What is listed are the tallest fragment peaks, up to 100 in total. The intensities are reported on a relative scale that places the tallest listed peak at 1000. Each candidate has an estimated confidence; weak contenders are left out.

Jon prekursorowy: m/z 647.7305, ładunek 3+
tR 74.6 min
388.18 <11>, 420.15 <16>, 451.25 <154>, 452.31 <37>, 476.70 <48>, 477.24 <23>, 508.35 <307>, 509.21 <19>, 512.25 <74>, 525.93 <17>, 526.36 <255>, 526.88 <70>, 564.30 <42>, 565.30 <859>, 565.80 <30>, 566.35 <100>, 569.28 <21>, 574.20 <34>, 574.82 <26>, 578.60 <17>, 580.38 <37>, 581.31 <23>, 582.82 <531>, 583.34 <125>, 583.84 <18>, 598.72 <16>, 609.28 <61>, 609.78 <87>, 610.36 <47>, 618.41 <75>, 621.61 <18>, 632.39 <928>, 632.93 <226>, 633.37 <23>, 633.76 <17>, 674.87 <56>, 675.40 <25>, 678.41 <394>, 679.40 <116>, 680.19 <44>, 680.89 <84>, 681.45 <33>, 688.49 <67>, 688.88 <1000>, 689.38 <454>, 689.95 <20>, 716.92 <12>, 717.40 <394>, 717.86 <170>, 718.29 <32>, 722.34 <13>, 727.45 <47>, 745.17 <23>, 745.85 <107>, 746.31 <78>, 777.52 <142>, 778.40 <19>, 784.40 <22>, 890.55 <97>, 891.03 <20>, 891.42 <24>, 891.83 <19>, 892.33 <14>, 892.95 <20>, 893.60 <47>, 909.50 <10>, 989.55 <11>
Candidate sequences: {"[TMTpro]-DVAHGPAVLVLGGK[TMTpro]": "very strong, 99%"}
Modifications: a TMTpro tag on the N-terminus and a TMTpro tag on K14; Explained intensity: 68%; Backbone bonds with an ion: 9 of 13; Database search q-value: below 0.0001; Protein match: Aminotransferase, DegT family (KY5_6967c, A0A291QKK9); Protein positions: 88-101; Precursor neutral mass: 1940.170 Da
What each peak is: 451.25 y1; 452.31 y1 M+1; 476.70 b7++; 508.35 y2; 509.21 y2 M+1; 526.36 b8++; 565.30 y3; 582.82 b9++; 632.39 b10++; 678.41 y4; 679.40 y4 M+1; 688.88 b11++; 717.40 b12++; 727.45 b4; 745.85 b13++; 777.52 y5; 778.40 y5 M+1; 784.40 b5; 890.55 y6

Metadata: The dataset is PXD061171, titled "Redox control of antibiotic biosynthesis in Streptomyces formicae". The sample derives from Streptomyces formicae. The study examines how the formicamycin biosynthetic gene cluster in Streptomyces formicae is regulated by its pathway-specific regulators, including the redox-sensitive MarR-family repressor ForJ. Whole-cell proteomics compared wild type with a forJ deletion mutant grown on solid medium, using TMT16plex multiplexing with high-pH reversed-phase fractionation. Conditions of this sample: material: whole-cell biomass; medium: SFM agar; time: 5 days growth. The digest was prepared with trypsin. The measurements used Orbitrap Eclipse as the mass spectrometer and CID for fragmentation. MS2 resolution: low (0.5 m/z tolerance).